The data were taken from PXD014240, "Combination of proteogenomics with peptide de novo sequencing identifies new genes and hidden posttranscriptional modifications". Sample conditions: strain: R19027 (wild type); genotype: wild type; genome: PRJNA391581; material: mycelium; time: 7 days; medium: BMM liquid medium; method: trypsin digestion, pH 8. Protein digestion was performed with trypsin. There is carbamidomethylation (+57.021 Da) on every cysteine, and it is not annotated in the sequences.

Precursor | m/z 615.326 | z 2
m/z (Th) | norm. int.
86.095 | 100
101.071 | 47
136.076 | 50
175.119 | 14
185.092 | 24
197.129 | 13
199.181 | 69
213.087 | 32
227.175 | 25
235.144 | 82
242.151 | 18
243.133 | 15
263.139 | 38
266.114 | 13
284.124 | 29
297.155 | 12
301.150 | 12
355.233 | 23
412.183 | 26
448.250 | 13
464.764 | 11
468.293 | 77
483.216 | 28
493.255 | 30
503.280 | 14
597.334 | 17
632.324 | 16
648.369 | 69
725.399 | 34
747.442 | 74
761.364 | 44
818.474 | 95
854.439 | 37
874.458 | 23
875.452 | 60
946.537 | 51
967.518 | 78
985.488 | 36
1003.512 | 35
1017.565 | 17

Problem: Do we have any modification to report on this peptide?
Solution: No.

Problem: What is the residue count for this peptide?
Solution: The peptide is 12 residues long.

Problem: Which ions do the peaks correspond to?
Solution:
175.119,y1 +R
448.250,y4 +TAT
648.369,y6 +SL
747.442,y7 +V
818.474,y8 +A
946.537,y9 +Q
1017.565,y10 +A
213.087,b2 +DP
284.124,b3 +A
412.183,b4 +Q
483.216,b5 +A
464.764,y9-H2O^2
266.114,b3-H2O
185.092,a2
297.155,int(PAQ)
86.095,Imm-L/I
101.071,Imm-Q

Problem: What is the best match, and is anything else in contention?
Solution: DPAQAVSLTATR [99%]
Likely interfering peptide: ILQIEEEQVK/2 at m/z 614.84, with b2 227.175, b3 355.233, y4 503.280, y5 632.324, y6 761.364, y7 874.458